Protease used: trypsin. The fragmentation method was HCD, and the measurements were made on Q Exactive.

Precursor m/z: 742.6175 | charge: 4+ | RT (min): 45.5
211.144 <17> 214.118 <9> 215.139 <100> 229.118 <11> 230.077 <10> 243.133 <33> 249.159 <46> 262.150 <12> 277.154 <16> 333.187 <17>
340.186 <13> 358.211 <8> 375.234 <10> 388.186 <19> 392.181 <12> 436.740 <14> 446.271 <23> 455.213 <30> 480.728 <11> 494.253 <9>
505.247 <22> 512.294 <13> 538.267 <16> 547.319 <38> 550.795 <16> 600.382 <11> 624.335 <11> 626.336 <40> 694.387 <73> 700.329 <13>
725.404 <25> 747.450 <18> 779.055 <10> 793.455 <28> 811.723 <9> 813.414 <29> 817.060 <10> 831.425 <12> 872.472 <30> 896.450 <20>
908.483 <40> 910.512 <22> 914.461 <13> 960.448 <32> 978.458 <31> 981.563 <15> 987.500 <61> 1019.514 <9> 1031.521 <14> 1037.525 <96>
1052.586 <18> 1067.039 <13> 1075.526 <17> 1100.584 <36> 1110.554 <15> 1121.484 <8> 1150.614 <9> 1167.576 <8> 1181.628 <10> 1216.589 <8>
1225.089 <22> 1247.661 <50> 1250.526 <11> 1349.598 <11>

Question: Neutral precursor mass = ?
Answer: It is 2966.441 Da, since (m/z − 1.00728) × 4 gives that value.

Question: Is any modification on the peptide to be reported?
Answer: No, there is none to report.

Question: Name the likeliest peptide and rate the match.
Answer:
1) EIYLDNSATTRPYDEVIDFVNHISR, 0.99

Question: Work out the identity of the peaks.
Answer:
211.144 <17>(?) 214.118 <9>(?) 215.139 <100>(a2) 229.118 <11>(?) 230.077 <10>(?) 243.133 <33>(b2) 249.159 <46>(?) 262.150 <12>(y2) 277.154 <16>(?) 333.187 <17>(?)
340.186 <13>(?) 358.211 <8>(y3-NH3) 375.234 <10>(y3) 388.186 <19>(b3-H2O) 392.181 <12>(internal YLD) 436.740 <14>(y7²⁺) 446.271 <23>(?) 455.213 <30>(?) 480.728 <11>(?) 494.253 <9>(y8²⁺)
505.247 <22>(?) 512.294 <13>(y4) 538.267 <16>(?) 547.319 <38>(?) 550.795 <16>(y9²⁺) 600.382 <11>(?) 624.335 <11>(?) 626.336 <40>(y5) 694.387 <73>(?) 700.329 <13>(?)
725.404 <25>(y6) 747.450 <18>(?) 779.055 <10>(?) 793.455 <28>(?) 811.723 <9>(?) 813.414 <29>(?) 817.060 <10>(y21³⁺) 831.425 <12>(?) 872.472 <30>(y7) 896.450 <20>(?)
908.483 <40>(?) 910.512 <22>(?) 914.461 <13>(?) 960.448 <32>(?) 978.458 <31>(?) 981.563 <15>(?) 987.500 <61>(y8) 1019.514 <9>(?) 1031.521 <14>(y17²⁺) 1037.525 <96>(?)
1052.586 <18>(?) 1067.039 <13>(y18²⁺) 1075.526 <17>(?) 1100.584 <36>(y9) 1110.554 <15>(y19²⁺) 1121.484 <8>(?) 1150.614 <9>(?) 1167.576 <8>(y20²⁺) 1181.628 <10>(?) 1216.589 <8>(?)
1225.089 <22>(y21²⁺) 1247.661 <50>(?) 1250.526 <11>(?) 1349.598 <11>(?)

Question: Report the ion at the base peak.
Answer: m/z 215.139 is assigned as a2, that is, the first 2 residues (EI), charge 1+, minus CO.